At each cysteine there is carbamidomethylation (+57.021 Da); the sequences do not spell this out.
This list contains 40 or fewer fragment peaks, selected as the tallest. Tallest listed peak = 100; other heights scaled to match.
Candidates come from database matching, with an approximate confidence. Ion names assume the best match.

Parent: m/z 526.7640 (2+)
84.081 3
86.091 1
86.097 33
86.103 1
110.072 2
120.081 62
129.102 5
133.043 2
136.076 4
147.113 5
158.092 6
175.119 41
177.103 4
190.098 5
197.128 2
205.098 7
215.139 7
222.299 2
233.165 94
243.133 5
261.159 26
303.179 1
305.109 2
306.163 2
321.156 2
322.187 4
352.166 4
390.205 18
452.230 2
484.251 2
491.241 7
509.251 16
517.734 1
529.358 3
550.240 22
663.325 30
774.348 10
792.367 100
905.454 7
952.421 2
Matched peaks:
- 175.119: y1 +R
- 303.179: y2 +Q
- 550.240: y4 +CS
- 792.367: y6 +EL
- 905.454: y7 +I
- 261.159: b2 +FI
- 390.205: b3 +E
- 663.325: b5 +LC
- 158.092: y1-NH3
- 774.348: y6-H2O
- 233.165: a2
- 215.139: int IE-CO
- 243.133: int IE
- 86.097: imm. L/I
- 120.081: imm. F
- 133.043: imm. C(cam)
Best match: FIELCSQR
Match confidence: 0.99
Competing matches: -
Modified residues: only the fixed ones | Formula: C45H73N13O14S | Precursor error: +1.3 ppm | Matched intensity: 84% | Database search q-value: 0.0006 | Measured neutral mass: 1051.513 Da | Order taken from the database: none

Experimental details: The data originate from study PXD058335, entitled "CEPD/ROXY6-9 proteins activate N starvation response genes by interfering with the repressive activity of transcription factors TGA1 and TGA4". This sample is of Arabidopsis thaliana origin. Digestion was done with trypsin. The instrument used was Q Exactive HF. Fragment peaks have been charge-reduced to 1+ wherever their charge could be determined.